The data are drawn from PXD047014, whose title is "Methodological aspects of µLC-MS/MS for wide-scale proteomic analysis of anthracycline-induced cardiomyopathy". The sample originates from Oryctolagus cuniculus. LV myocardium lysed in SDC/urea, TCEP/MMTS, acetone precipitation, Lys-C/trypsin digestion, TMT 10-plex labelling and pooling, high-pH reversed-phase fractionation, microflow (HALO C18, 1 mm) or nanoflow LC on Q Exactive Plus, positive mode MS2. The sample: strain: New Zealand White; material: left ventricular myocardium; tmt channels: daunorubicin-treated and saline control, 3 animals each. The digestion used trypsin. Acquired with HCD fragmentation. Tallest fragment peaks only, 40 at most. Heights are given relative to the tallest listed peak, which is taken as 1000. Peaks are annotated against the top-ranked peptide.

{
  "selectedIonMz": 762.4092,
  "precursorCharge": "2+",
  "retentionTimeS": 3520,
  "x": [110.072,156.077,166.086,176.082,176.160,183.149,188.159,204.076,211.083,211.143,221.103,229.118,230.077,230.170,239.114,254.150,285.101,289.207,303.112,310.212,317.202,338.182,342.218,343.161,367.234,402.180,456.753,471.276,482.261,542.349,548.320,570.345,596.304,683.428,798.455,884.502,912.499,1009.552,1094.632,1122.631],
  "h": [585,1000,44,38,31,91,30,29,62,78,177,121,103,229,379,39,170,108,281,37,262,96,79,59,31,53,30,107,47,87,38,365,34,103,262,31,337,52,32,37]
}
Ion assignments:
156.077,y1
303.112,y2
402.180,y3
317.202,b1
471.276,b3
570.345,b4
683.428,b5
798.455,b6
912.499,b7
1009.552,b8
1122.631,b9
239.114,y2-CH4SO
285.101,y2-H2O
338.182,y3-CH4SO
548.320,y5-CH4SO
289.207,a1
542.349,a4
884.502,a7
183.149,int. PL-CO
211.143,int. PL
229.118,int. ID
230.077,int. DN
254.150,int. PGV
310.212,int. PLV
343.161,int. IDN
367.234,int. PGVI
482.261,int. PGVID
596.304,int. PGVIDN
110.072,imm H
230.170,tag ion
Proposed sequence: (tmt)-SPGVIDNPLVM(ox)H (99%)
PTMs: a TMT 6/10/11-plex tag on the N-terminus and oxidation on M11
Formula: C64[13C]4H111N16[15N]O20S
Theoretical neutral mass: 1522.8017 Da
Explained intensity: 90%
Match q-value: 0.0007
Neutral mass: 1522.804 Da
Residues the ladder does not order: P2-G3